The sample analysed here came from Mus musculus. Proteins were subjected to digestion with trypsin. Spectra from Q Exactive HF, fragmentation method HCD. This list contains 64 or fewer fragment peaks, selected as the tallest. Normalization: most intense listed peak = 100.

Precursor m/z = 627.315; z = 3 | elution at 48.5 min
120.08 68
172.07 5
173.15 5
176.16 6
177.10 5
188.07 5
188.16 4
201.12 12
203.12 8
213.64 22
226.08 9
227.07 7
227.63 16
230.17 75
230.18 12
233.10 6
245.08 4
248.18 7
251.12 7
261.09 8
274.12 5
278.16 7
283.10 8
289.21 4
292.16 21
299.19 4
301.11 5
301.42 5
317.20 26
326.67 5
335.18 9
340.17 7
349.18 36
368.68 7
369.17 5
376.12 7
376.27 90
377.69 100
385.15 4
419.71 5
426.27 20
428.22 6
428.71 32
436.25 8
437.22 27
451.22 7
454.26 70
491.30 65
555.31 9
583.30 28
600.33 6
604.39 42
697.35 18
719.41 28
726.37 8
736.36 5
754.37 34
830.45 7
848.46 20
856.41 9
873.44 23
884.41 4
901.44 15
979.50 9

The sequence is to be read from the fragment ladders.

The precursor at m/z 627.315, charge 3+, has a neutral mass of 1878.923 Da.

Reading the y ions from the C-terminus, with water plus a proton (19.018) as the start:
y1 376.27: +357.25 = K(+229.16)
y2 491.30: +115.03 = D
y3 604.39: +113.09 = L/I
y4 719.41: +115.02 = D
y5 848.46: +129.05 = E
y6 979.50: +131.04 = M
From the end of the y ladder to the whole peptide (MH+): 900.43 = a gap (residues unknown)

b series | from N-terminus | start H+ (1.007):
b1 317.20: +316.19 = S with the terminal +229.16
b2 454.26: +137.06 = H
b3 583.30: +129.04 = E
b4 697.35: +114.05 = N
b5 754.37: +57.02 = G
b6 901.44: +147.07 = F

The matched peptide reads [TMT6plex]-SHENGFMEDLDK[TMT6plex] and has a calculated mass of 1878.919 Da. These steps cannot tell L from I.

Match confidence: 0.99
Identified fragments:
y1+ +K[TMT6plex]: 376.27
y2+ +D: 491.30
y3+ +L: 604.39
y4+ +D: 719.41
y5+ +E: 848.46
y6+ +M: 979.50
b1+ +[TMT6plex]-S: 317.20
b2+ +H: 454.26
b2++: 227.63
b3+ +E: 583.30
b3++: 292.16
b4+ +N: 697.35
b4++: 349.18
b5+ +G: 754.37
b5++: 377.69
b6+ +F: 901.44
b6++: 451.22
y5-H2O+: 830.45
b2-H2O+: 436.25
b4-H2O++: 340.17
b5-H2O+: 736.36
b5-H2O++: 368.68
b5-NH3++: 369.17
b6-NH3+: 884.41
a1+: 289.21
a2+: 426.27
a3+: 555.31
a5+: 726.37
a6+: 873.44
int. NG: 172.07
int. ED-H2O: 227.07
int. ME-CO: 233.10
int. ED: 245.08
int. ME: 261.09
int. ENG-H2O: 283.10
int. ENG: 301.11
int. MED: 376.12
immonium F: 120.08
tag ion: 230.17